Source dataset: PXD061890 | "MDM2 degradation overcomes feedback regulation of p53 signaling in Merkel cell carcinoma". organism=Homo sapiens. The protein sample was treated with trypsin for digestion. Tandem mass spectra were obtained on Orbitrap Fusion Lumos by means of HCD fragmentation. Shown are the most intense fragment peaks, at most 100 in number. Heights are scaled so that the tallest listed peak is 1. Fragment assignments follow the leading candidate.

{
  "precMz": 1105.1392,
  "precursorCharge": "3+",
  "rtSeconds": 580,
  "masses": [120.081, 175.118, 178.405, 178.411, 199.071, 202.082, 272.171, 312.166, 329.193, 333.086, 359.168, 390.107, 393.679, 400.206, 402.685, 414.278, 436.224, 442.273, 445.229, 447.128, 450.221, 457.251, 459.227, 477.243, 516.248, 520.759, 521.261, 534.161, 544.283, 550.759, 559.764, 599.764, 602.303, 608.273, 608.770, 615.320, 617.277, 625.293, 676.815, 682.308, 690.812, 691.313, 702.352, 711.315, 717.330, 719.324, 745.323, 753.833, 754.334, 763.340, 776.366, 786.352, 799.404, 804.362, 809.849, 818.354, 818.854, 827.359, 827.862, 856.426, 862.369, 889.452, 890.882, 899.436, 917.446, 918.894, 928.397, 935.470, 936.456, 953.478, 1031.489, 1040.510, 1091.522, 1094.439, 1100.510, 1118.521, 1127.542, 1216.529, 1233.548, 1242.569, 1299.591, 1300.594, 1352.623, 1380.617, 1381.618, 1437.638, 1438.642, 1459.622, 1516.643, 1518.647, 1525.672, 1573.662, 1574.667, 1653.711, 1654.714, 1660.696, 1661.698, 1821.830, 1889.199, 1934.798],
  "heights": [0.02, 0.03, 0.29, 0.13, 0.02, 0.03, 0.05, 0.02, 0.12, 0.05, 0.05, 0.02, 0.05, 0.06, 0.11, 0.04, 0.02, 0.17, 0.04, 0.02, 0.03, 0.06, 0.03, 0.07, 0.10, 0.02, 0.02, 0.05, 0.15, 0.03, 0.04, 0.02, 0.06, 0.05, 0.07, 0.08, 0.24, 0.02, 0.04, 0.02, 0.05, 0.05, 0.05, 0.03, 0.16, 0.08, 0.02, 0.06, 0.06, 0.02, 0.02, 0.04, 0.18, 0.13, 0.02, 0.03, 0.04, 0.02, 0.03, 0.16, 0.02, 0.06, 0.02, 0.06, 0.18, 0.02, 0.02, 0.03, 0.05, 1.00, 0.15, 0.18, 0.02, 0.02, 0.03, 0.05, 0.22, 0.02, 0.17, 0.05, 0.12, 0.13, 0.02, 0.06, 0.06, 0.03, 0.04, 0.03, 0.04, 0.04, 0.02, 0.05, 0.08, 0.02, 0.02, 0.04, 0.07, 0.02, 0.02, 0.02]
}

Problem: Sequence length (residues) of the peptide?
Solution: 30 residues.

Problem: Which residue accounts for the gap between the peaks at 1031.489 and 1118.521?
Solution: The gap amounts to 87.032; the matching residue is serine (S) at residue mass 87.032.

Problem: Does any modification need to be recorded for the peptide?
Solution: Yes. Modification list: a TMTpro tag on the N-terminus, carbamidomethylation on C2 and carbamidomethylation on C16.

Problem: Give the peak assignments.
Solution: 120.081 is immonium F | 175.118 is y1 | 202.082 is int. NS | 272.171 is y2 | 312.166 is y3-NH3 | 329.193 is y3 | 333.086 is int. C[Carbamidomethyl]GD | 359.168 is b3++ | 390.107 is int. GC[Carbamidomethyl]GD | 393.679 is b4-H2O++ | 400.206 is y8++ | 402.685 is b4++ | 414.278 is a1 | 442.273 is b1 | 450.221 is b5-H2O++ | 457.251 is y4 | 459.227 is b5++ | 477.243 is y10++ | 516.248 is b6++ | 520.759 is y11++ | 521.261 is y11++ isotope | 544.283 is y5 | 550.759 is b7-H2O++ | 559.764 is b7++ | 602.303 is b2 | 608.273 is b8-H2O++ | 608.770 is b8-NH3++ | 615.320 is y6 | 617.277 is b8++ | 690.812 is b9++ | 691.313 is b9++ isotope | 702.352 is y7 | 717.330 is b3 | 719.324 is b10++ | 753.833 is b11-H2O++ | 754.334 is b11-H2O++ isotope | 776.366 is a4 | 786.352 is b4-H2O | 799.404 is y8 | 804.362 is b4 | 818.354 is b12-H2O++ | 818.854 is b12-H2O++ isotope | 827.359 is b12++ | 827.862 is b12++ isotope | 856.426 is y9 | 862.369 is b13-NH3++ | 889.452 is a5 | 899.436 is b5-H2O | 917.446 is b5 | 918.894 is b15-H2O++ | 935.470 is y10-H2O | 936.456 is y10-NH3 | 953.478 is y10 | 1031.489 is b6 | 1040.510 is y11 | 1100.510 is b7-H2O | 1118.521 is b7 | 1127.542 is y12 | 1216.529 is b8-NH3 | 1233.548 is b8 | 1242.569 is y13 | 1299.591 is y14 | 1300.594 is y14 isotope | 1352.623 is a9 | 1380.617 is b9 | 1381.618 is b9 isotope | 1437.638 is b10 | 1438.642 is b10 isotope | 1459.622 is y15 | 1516.643 is y16 | 1573.662 is y17 | 1574.667 is y17 isotope | 1653.711 is b12 | 1654.714 is b12 isotope | 1660.696 is y18 | 1661.698 is y18 isotope

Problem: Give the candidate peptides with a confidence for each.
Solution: [TMTpro]-HC[Carbamidomethyl]DSINSDFGSESGGC[Carbamidomethyl]GDSSPGPSASQGPR
Certainty: 99%